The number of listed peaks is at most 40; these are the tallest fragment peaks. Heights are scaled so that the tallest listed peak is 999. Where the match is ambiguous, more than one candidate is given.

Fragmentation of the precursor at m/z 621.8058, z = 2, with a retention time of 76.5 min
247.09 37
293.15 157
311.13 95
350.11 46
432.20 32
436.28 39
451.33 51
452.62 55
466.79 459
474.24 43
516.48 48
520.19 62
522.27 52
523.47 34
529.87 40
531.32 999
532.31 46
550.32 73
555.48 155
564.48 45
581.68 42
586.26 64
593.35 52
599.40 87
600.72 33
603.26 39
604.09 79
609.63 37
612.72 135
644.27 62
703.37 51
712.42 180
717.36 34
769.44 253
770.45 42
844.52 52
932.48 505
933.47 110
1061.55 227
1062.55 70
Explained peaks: 311.13 is y2 +EY; 474.24 is y3 +Y; 531.32 is y4 +G; 644.27 is y5 +L; 436.28 is b1 +(+304.21)-M; 599.40 is b2 +Y; 712.42 is b3 +L; 769.44 is b4 +G; 932.48 is b5 +Y; 1061.55 is b6 +E; 293.15 is y2-H2O; 612.72 is parent-H2O^2+; 532.31 is y4 M+1; 770.45 is b4 M+1; 933.47 is b5 M+1; 1062.55 is b6 M+1
Sequences that fit:
#1 (+304.21)-MYLGYEY, 0.99
Formula: C53[13C]7H84N8[15N]2O16S; Monoisotopic mass: 1241.5963 Da; Mass error: +0.6 ppm; Explained intensity: 65%; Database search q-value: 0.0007; Source protein: Serotransferrin (TF, P02787); Position in protein: 332-338

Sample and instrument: Sample from Homo sapiens. Digestion enzyme: trypsin. For these measurements the instrument was Orbitrap Eclipse and fragmentation was done by CID. Fragment tolerance: 0.5 m/z.